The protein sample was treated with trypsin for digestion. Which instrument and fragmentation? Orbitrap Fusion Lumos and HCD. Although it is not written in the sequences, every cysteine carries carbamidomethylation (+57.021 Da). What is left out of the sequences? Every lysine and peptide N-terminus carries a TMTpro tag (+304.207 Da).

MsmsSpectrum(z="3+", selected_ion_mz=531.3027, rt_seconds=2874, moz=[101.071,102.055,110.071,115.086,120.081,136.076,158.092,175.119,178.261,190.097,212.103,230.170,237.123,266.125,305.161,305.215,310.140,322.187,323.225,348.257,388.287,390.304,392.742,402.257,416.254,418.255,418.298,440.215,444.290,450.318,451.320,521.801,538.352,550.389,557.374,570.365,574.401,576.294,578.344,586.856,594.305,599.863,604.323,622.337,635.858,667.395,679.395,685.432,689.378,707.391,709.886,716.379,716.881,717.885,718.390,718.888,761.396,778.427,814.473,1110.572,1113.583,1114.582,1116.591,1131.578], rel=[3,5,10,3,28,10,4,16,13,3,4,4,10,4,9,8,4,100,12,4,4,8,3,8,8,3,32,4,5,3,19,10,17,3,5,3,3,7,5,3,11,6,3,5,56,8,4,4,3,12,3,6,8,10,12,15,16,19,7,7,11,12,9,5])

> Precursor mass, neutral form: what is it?
1590.886 Da = 3 × (m/z − 1.00728).

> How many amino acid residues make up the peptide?
Residues: 10.

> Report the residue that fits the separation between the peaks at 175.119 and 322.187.
The gap equals 147.068 and corresponds to phenylalanine (F), which has a residue mass of 147.068.

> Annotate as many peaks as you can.
y1 +R (175.119), y2 +F (322.187), y6 (761.396), y9 +LQE (1131.578), b2 +RL (574.401), b4++ +QE (416.254), b6++ +PN (521.801), b7++ +L (578.344), b8++ +D (635.858), y1-NH3 (158.092), y2-NH3 (305.161), b2-NH3 (557.374), b3-NH3 (685.432), b4-NH3 (814.473), int. PN (212.103), int. PNLD (440.215), immonium Q (101.071), immonium E (102.055), immonium F (120.081), whole tag (305.215)

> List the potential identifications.
RLQEPNLDFR [99%]